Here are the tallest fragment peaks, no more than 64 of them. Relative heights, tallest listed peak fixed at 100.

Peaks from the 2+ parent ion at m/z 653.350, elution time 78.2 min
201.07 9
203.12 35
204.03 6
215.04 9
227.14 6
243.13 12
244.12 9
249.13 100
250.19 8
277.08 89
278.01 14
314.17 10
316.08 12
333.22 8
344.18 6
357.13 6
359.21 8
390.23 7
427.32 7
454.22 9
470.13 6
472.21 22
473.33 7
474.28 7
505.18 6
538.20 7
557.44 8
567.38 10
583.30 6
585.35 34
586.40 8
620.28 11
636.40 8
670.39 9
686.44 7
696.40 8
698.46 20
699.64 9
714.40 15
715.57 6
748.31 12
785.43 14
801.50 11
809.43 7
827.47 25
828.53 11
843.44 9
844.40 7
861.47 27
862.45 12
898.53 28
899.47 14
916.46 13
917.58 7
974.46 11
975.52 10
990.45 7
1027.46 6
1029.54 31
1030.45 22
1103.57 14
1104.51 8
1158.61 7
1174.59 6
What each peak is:
m/z 203.12: y2
m/z 686.44: y6
m/z 801.50: y7
m/z 916.46: y8
m/z 1029.54: y9
m/z 1158.61: y10
m/z 277.08: b2
m/z 390.23: b3
m/z 505.18: b4
m/z 620.28: b5
m/z 748.31: b6
m/z 861.47: b7
m/z 974.46: b8
m/z 1103.57: b9
m/z 1174.59: b10
m/z 314.17: y3-H2O
m/z 427.32: y4-H2O
m/z 898.53: y8-H2O
m/z 843.44: b7-H2O
m/z 249.13: a2
m/z 862.45: b7 isotope
m/z 917.58: y8 isotope
m/z 1030.45: y9 isotope
m/z 1104.51: b9 isotope
Peptide candidates: {"FELDDKILEAL": "99%"}
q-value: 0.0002
Specificity: one end was not made by the enzyme
Residues the ladder does not order: none

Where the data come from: The sample originates from Arabidopsis thaliana. Conditions of this sample: genotype: DCS6 overexpression (YFP tag); treatment: immunoprecipitation bait DCS6 (YFP tag). Proteins were digested with trypsin. The instrument was Orbitrap Fusion, and the fragmentation method was HCD. Fragment tolerance: 0.5 m/z.